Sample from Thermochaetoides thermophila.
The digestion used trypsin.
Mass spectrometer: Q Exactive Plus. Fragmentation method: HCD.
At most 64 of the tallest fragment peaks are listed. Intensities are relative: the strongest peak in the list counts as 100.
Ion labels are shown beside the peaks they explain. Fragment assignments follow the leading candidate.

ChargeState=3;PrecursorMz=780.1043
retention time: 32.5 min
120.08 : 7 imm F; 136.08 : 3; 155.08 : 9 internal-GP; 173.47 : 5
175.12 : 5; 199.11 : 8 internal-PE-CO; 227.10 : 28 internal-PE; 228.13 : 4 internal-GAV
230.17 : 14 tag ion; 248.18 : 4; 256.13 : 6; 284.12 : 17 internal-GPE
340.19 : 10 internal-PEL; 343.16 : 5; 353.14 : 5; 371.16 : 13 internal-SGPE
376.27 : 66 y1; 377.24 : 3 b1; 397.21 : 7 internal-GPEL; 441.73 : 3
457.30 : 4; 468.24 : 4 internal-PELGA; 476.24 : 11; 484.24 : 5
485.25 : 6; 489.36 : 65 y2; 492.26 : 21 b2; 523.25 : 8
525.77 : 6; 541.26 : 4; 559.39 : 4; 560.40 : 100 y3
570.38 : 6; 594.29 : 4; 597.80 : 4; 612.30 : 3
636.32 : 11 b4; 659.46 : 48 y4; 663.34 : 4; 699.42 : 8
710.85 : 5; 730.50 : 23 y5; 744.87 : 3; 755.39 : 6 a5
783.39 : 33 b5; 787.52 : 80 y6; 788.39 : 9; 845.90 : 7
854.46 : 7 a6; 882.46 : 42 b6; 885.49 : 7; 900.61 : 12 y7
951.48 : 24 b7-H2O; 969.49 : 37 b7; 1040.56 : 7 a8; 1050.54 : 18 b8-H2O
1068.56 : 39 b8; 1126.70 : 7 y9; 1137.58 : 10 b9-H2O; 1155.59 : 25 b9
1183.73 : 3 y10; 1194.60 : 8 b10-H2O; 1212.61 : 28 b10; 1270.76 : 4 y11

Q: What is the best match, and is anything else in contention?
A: (tmt)-FN(deam)GSFVSVSGPELGAVAIK(tmt) - 99%

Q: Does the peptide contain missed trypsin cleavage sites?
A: No site was missed.

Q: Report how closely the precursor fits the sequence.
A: The computed m/z is 780.1068; the error is therefore -3.2 ppm.

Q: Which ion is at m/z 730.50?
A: At m/z 730.50: y5, corresponding to the last 5 residues (AVAIK), charge 1+.